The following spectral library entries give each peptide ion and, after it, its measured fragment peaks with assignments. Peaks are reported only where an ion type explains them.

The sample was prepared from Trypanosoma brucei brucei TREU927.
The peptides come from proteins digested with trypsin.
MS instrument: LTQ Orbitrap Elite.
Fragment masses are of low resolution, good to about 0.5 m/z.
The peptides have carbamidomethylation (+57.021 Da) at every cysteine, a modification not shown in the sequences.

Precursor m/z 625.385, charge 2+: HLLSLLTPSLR
223.16 20 a(2)
251.09 82 b(2)
346.18 43 b(3)-H2O
364.18 13 b(3)
451.31 10 b(4)
472.36 31 y(4)
546.32 10 b(5)-H2O
564.35 21 b(5)
573.32 31 y(5)
574.43 12 y(5) 13C
616.52 57 parent-H2O²⁺
677.36 28 b(6)
678.51 7 b(6) 13C
686.42 39 y(6)
687.47 13 y(6) 13C
778.50 14 b(7)
799.49 17 y(7)
886.54 59 y(8)
887.55 22 y(8) 13C
999.64 100 y(9)
1000.66 43 y(9) 13C
1112.74 11 y(10)
Estimated confidence: 0.99

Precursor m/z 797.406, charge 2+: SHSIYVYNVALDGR
294.22 21 b(3)-H2O
407.30 19 b(4)-H2O
425.37 13 b(4)
460.24 10 y(4)
531.36 18 y(5)
570.30 9 b(5)-H2O
588.42 22 b(5)
630.46 10 y(6)
669.36 11 b(6)-H2O
687.35 32 b(6)
744.42 27 y(7)
745.48 10 y(7) 13C
788.06 100 parent-H2O²⁺
850.38 12 b(7)
907.62 63 y(8)
908.53 20 y(8) 13C
1006.58 48 y(9)
1007.67 17 y(9) 13C
1063.69 15 b(9)
1169.70 64 y(10)
1170.77 42 y(10) 13C
1282.77 45 y(11)
1283.79 43 y(11) 13C
1352.83 12 y(12)-NH3
1362.79 11 b(12)
1369.86 50 y(12)
1370.84 23 y(12) 13C
Estimated confidence: 0.99

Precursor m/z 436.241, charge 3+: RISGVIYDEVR
136.04 10 Y immonium
175.13 79 y(1)
341.20 100 y(5)²⁺
357.30 7 b(3)
397.73 37 y(6)²⁺
452.84 8 b(8)²⁺
475.74 10 y(8)²⁺
513.37 60 b(5)
514.36 16 b(5) 13C
518.17 44 y(4)
557.94 65 b(10)-H2O²⁺
626.45 41 b(6)
681.44 37 y(5)
Estimated confidence: 0.99

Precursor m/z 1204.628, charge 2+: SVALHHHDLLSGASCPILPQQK
500.22 67 y(4)
613.38 16 y(5)
645.36 15 b(6)
782.45 10 b(7)
823.54 36 y(7)
897.44 29 b(8)
955.30 18 b(18)²⁺
983.64 13 y(8)
1010.53 17 b(9)
1019.67 17 y(18)²⁺
1070.56 15 y(9)
1131.89 16 b(21)²⁺
1285.75 21 y(12)
1286.61 10 y(12) 13C
1338.78 22 b(13)
1339.73 11 b(13) 13C
1398.86 11 y(13)
1407.80 11 b(14)-H2O
1494.80 18 y(14)-NH3
1511.76 21 y(14)
1512.83 10 y(14) 13C
1585.79 16 b(15)
1626.84 19 y(15)
1763.93 30 y(16)
1764.98 18 y(16) 13C
1795.90 29 b(17)
1796.89 19 b(17) 13C
1900.93 12 y(17)
1908.94 100 b(18)
1910.02 79 b(18) 13C
Estimated confidence: 0.99

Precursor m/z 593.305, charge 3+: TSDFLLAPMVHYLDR
286.23 10 b(3)-H2O
304.08 10 b(3)
423.24 14 b(8)²⁺ or a(4)
515.83 79 y(8)²⁺
546.26 21 b(5)-H2O
551.42 100 y(9)²⁺
564.29 25 b(5)
607.94 89 y(10)²⁺
664.56 76 y(11)²⁺
677.43 15 b(6)
703.53 15 y(5)
738.13 29 y(12)²⁺
795.55 67 y(13)²⁺
Estimated confidence: 0.99